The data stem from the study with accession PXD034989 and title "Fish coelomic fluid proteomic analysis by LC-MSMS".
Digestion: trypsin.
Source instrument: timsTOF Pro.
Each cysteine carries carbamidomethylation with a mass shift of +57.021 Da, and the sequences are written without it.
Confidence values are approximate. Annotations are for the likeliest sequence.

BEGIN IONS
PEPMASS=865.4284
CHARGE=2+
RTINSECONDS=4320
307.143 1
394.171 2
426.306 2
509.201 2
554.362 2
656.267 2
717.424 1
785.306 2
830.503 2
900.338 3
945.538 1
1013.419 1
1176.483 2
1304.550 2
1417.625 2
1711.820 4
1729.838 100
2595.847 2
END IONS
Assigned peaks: y2 307.14 | y3 394.17 | y4 509.20 | y5 656.27 | y6 785.31 | y7 900.34 | y8 1013.42 | y9 1176.48 | y10 1304.55 | y11 1417.63 | b4 426.31 | b5 554.36 | b6 717.42 | b7 830.50 | b8 945.54 | parent 1729.84
Candidates: {"KALLQYLDEFDSCK": "confident, 99%"}
PTMs: only the fixed ones | Elemental formula: C77H120N18O25S | Monoisotopic mass: 1728.8393 Da | Share of listed intensity explained: 95% | Bond coverage: 10 of 13 | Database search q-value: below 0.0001 | Protein: Complement component 6, duplicate 2 (LOC116034818, A0A8D0DE00) | Measured neutral mass: 1728.842 Da | Stretches of unproven order: K1-L3, C13-K14